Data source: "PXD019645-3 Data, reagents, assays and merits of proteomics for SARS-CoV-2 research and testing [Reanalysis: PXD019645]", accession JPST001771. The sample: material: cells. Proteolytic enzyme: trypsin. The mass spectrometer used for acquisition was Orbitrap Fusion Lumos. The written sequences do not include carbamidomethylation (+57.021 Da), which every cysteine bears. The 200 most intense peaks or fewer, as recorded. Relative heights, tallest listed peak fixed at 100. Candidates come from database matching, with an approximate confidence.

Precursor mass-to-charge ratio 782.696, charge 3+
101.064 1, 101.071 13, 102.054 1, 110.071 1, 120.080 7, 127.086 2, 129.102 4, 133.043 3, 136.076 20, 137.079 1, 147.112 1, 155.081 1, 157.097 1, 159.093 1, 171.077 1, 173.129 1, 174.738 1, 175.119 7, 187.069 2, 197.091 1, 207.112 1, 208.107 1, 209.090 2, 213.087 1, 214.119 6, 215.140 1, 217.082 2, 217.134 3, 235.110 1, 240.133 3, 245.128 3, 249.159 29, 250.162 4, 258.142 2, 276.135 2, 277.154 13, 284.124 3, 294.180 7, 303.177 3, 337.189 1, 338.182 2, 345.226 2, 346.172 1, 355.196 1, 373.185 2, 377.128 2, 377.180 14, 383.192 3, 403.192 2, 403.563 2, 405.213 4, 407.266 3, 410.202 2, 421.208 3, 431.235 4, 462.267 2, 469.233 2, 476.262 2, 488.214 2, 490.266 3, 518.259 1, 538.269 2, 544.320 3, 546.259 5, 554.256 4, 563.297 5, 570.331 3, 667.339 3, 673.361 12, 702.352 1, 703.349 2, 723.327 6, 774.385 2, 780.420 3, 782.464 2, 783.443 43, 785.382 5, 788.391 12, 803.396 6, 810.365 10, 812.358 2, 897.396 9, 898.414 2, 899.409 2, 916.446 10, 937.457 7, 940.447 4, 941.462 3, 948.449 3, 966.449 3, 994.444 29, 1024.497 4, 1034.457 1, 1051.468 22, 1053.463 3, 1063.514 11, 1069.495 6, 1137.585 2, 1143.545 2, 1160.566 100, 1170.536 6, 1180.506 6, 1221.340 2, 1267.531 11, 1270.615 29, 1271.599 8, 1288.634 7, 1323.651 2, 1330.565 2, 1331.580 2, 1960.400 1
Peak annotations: a1 at 102.05, imm(C(cam)) at 133.04, imm(Y) at 136.08, imm(Y) M+1 at 137.08, y1 at 175.12, b2-H2O at 240.13, b2 at 258.14, int. PDA at 284.12, y3 at 345.23, int. PDAV at 383.19, b3-H2O at 403.19, b3 at 421.21, y4 at 476.26, a4 at 490.27, b4 at 518.26, y5-NH3 at 546.26, y5 at 563.30, y6 at 723.33, b7-H2O at 785.38, b7 at 803.40, y7 at 810.37, y8 at 897.40, b8-H2O at 948.45, b8 at 966.45, y9 at 994.44, y10-NH3 at 1034.46, y10 at 1051.47, y11 at 1180.51, y12 at 1267.53
Peptide candidates:
* EKYPDAVYLSEGPSSCSMGIR - 99%
Modifications: only the fixed ones
Elemental formula: C100H156N26O35S2
Calculated monoisotopic mass: 2345.0668 Da